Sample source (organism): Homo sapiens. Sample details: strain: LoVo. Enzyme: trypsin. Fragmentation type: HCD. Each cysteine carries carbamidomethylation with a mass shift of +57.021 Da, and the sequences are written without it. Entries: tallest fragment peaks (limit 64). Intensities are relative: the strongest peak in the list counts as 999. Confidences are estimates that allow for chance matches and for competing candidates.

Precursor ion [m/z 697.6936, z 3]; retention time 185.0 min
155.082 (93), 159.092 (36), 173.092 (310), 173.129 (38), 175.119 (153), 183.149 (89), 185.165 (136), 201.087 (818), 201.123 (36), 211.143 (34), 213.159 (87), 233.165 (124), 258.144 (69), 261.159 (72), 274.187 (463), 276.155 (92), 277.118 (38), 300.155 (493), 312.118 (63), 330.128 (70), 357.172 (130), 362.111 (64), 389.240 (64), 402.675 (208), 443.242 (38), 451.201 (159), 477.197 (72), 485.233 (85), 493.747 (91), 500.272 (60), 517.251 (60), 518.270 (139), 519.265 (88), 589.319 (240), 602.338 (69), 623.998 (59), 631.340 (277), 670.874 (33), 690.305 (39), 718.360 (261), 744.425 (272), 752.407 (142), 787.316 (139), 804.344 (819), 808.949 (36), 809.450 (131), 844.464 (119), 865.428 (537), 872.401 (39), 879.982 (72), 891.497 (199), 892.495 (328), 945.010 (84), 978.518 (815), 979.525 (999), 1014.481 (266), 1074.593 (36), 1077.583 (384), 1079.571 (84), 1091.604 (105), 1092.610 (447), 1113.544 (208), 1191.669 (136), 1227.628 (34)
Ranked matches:
* KWQSCNPLVLFEAEIEK (confident)
Modifications: only the fixed ones
Formula: C95H147N23O28S
Intensity explained: 48%
Protein's organism: Homo sapiens
Measured neutral mass: 2090.059 Da
Annotation: 159.092 -> imm W, 258.144 -> y2-H2O, 276.155 -> y2, 312.118 -> internal-EAE-H2O, 330.128 -> internal-EAE, 362.111 -> internal-SCN, 389.240 -> y3, 402.675 -> b6 2+, 443.242 -> b3, 451.201 -> b7 2+, 477.197 -> internal-FEAE, 500.272 -> y4-H2O, 589.319 -> y5, 690.305 -> b5, 718.360 -> y6, 787.316 -> b6-NH3, 804.344 -> b6, 865.428 -> y7, 978.518 -> y8, 979.525 -> y8 M+1, 1014.481 -> b8, 1077.583 -> y9, 1113.544 -> b9